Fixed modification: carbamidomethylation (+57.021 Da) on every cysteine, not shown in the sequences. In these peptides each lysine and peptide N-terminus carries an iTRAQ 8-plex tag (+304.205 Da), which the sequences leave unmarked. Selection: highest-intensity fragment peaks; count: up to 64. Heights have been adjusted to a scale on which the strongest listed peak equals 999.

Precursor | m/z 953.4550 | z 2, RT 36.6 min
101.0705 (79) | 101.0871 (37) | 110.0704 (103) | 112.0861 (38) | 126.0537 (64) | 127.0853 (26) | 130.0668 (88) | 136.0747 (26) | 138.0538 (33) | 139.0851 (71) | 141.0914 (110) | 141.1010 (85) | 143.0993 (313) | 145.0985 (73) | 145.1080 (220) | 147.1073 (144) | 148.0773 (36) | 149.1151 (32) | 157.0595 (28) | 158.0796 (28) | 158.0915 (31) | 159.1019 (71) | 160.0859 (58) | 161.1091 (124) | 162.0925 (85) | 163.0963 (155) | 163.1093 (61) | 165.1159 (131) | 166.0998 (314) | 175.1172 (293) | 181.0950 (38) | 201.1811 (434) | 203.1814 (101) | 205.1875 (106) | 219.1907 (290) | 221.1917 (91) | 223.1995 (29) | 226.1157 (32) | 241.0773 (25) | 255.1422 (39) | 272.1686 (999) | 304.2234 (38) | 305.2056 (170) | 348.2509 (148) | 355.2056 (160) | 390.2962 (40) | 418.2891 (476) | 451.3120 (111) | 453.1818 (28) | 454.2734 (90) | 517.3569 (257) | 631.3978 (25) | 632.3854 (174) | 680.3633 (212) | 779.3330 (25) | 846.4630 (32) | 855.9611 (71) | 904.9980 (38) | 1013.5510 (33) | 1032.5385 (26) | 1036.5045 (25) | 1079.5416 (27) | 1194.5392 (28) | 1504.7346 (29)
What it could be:
- LVNSAATS(ph)PEVT(ph)PR, toss-up
- LVNS(ph)AATSPEVT(ph)PR, long shot
- LVNSAAT(ph)SPEVT(ph)PR, long shot
Measured neutral mass: 1904.895 Da
Fragment annotation for the leading candidate:
112.0861  R-NH3 immonium
158.0915  y(1)-NH3
175.1172  y(1)
255.1422  y(2)-NH3
272.1686  y(2)
355.2056  y(3)-H3PO4
390.2962  a(1)
418.2891  b(1)
453.1818  y(3)
454.2734  y(4)-H3PO4
517.3569  b(2)
631.3978  b(3)
680.3633  y(6)-H3PO4

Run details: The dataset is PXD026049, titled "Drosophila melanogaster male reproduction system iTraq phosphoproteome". Organism of origin: Drosophila melanogaster. Conditions of this sample: material: male reproductive system (testis, accessory gland, ejaculatory duct, ejaculatory bulb); extract: TiO2 phosphopeptide enrichment; mixed conditions: Wolbachia wMel-infected and uninfected males, 3 replicates each. The enzyme used for digestion was trypsin. For these measurements the instrument was Q Exactive HF and fragmentation was done by HCD.